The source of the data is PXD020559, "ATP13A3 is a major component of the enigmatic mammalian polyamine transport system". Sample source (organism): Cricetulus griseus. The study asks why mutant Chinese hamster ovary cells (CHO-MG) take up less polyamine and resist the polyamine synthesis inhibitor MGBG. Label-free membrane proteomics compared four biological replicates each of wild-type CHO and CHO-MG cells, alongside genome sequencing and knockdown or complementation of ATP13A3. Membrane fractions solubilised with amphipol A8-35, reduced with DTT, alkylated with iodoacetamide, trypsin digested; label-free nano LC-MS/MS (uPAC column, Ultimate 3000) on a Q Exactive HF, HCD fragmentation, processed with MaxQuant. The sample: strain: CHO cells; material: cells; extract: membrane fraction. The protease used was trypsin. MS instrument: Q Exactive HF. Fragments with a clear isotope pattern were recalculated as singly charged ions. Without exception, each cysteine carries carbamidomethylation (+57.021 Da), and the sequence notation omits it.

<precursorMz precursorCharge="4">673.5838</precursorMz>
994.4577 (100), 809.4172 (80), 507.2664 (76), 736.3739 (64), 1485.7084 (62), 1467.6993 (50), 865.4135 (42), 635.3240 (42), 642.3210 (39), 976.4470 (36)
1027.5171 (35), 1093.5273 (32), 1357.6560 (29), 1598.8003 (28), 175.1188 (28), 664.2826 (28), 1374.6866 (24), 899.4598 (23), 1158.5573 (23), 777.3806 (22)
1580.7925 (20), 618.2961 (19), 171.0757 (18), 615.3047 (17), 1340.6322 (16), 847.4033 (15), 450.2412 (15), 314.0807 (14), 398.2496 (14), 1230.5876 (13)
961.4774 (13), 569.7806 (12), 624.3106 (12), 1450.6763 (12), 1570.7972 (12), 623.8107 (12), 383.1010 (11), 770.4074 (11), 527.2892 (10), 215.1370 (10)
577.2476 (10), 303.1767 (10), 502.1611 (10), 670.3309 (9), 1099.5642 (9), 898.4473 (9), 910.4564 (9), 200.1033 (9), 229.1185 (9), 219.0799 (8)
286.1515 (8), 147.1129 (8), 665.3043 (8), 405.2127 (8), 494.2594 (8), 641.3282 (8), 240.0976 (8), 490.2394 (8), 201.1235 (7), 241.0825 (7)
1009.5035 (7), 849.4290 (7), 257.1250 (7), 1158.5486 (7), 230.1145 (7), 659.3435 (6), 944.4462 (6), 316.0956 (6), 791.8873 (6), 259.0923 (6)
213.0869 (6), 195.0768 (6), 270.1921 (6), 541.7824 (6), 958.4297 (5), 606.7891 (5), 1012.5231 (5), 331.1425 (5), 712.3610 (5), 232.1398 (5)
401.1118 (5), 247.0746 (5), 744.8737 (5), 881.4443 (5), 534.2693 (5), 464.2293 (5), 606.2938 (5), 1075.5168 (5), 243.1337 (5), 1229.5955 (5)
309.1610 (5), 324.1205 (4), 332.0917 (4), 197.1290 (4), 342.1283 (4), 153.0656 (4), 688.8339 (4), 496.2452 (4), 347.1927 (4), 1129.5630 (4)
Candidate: RLQEDKEQMAQQLVEETQGFQR, 99%
Mods: none
Explained intensity: 66%
Bond coverage: 20 of 21
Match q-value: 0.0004
Order not shown by the fragments: R1-L2
Identified fragments: y(1) 175.1188, AQ internal 200.1033, VE-CO internal 201.1235, VE internal 229.1185, TQ internal 230.1145, EE-H2O internal 241.0825, QQ internal 257.1250, EE internal 259.0923, b(2) 270.1921, y(2)-NH3 286.1515, y(2) 303.1767, QMA internal 331.1425, b(3) 398.2496, y(3) 450.2412, y(4)-NH3 490.2394, y(4) 507.2664, b(4) 527.2892, b(10)-H2O^2+ 606.2938, b(10)-NH3^2+ 606.7891, b(10)^2+ 615.3047, y(5)-NH3 618.2961, b(5)-H2O 624.3106, y(5) 635.3240, b(5) 642.3210, b(11)-H2O^2+ 670.3309, y(6) 736.3739, b(6) 770.4074, y(7)-H2O 847.4033, b(14)^2+ 849.4290, y(7) 865.4135, b(7)-H2O 881.4443, b(7) 899.4598, y(8)-H2O 976.4470, y(8) 994.4577, b(8)-H2O 1009.5035, b(8) 1027.5171, y(9)-H2O 1075.5168, y(9) 1093.5273, b(9) 1158.5573, b(10) 1229.5955, b(11)-NH3 1340.6322, b(11) 1357.6560, b(12)-H2O 1467.6993, b(12) 1485.7084, a(13) 1570.7972, b(13)-H2O 1580.7925, b(13) 1598.8003